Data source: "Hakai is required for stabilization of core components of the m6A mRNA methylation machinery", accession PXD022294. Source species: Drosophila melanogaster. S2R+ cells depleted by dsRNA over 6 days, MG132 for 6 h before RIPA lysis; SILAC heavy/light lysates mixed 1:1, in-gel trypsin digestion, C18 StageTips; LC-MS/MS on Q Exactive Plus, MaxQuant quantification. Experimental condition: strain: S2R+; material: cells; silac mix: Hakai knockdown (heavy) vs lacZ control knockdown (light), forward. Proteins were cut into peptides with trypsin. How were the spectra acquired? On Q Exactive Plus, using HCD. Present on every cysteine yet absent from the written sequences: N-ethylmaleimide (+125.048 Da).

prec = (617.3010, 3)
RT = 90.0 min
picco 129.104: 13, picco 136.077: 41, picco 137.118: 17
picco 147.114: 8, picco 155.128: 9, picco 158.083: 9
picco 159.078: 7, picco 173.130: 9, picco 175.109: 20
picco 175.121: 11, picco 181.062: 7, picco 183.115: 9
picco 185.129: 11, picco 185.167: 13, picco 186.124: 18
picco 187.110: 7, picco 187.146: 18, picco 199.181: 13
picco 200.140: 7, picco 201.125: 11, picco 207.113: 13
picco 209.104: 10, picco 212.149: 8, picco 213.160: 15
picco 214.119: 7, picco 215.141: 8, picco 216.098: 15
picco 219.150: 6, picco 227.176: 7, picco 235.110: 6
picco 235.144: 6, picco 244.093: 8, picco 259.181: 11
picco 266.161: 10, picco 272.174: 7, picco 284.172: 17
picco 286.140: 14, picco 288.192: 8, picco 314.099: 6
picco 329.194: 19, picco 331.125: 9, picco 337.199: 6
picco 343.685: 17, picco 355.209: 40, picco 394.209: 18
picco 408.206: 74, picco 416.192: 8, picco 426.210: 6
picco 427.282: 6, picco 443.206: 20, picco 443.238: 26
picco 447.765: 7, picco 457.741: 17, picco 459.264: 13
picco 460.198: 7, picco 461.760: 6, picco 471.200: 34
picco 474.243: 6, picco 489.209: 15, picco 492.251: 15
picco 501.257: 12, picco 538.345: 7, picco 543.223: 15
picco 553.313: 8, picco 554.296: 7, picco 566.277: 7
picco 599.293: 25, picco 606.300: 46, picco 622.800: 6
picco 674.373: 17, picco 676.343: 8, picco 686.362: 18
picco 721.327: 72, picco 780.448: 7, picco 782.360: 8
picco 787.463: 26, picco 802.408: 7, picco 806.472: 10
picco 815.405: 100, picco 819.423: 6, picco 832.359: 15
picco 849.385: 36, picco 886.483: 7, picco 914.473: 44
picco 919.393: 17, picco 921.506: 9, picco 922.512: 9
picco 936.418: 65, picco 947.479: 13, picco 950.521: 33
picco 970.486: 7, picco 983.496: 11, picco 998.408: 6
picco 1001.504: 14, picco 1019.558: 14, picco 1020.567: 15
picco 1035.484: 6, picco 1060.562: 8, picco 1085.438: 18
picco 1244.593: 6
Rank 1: [Delta:H(2)C(2)]-IFRQDEVSQDYNGPR - moderate
Precursor neutral mass: 1848.881 Da
Fragment assignments:
m/z 136.077: imm Y
m/z 175.121: y1
m/z 187.110: internal VS
m/z 216.098: internal SQ
m/z 244.093: internal QD
m/z 259.181: a2
m/z 272.174: y2
m/z 329.194: y3
m/z 331.125: internal SQD
m/z 343.685: b5++
m/z 408.206: b6++
m/z 416.192: y7-H2O++
m/z 426.210: y4-NH3
m/z 443.238: y4
m/z 457.741: b7++
m/z 460.198: y8-NH3++
m/z 492.251: b8-H2O++
m/z 501.257: b8++
m/z 606.300: y5
m/z 622.800: b10++
m/z 686.362: b5
m/z 721.327: y6
m/z 782.360: y13++
m/z 815.405: b6
m/z 832.359: y7-NH3
m/z 849.385: y7
m/z 886.483: a7
m/z 914.473: b7
m/z 919.393: y8-NH3
m/z 936.418: y8
m/z 983.496: b8-H2O
m/z 1001.504: b8
m/z 1035.484: y9
m/z 1244.593: b10